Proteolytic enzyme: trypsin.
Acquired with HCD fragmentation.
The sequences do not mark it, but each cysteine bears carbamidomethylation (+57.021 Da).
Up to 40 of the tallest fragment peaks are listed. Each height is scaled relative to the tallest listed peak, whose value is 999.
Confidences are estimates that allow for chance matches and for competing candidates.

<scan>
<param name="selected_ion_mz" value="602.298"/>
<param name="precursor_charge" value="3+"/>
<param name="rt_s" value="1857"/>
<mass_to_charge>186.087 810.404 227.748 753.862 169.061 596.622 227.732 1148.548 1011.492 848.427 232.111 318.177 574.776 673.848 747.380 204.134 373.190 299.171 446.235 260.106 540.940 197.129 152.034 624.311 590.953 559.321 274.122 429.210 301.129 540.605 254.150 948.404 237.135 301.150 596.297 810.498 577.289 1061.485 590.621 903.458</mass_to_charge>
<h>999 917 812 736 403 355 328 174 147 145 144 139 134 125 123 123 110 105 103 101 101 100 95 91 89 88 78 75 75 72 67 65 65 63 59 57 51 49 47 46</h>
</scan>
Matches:
* GQICVVHYTGMLQNGK: secure, 99%
Mods: only the fixed ones; Molecular formula: C77H125N23O23S2; Theoretical neutral mass: 1803.8760 Da; Explained intensity: 76%; Bond coverage: 12 of 15; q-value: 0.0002; Observed mass: 1803.872 Da
Peaks accounted for:
mz,ion
169.06,b2-NH3
186.09,b2
204.13,y2
232.11,int CV-CO
237.14,int VH
260.11,int CV
274.12,int IC
299.17,b3
301.13,int HY
301.15,y3-NH3
318.18,y3
373.19,int ICV
429.21,y4-NH3
446.24,y4
540.61,y14+++
540.94,y14+++ iso1
559.32,y5
574.78,y10++
596.30,p-H2O+++
596.62,p-NH3+++
624.31,y11++
673.85,y12++
747.38,y7
753.86,y13++
810.40,y14++
848.43,y8
1011.49,y9
1148.55,y10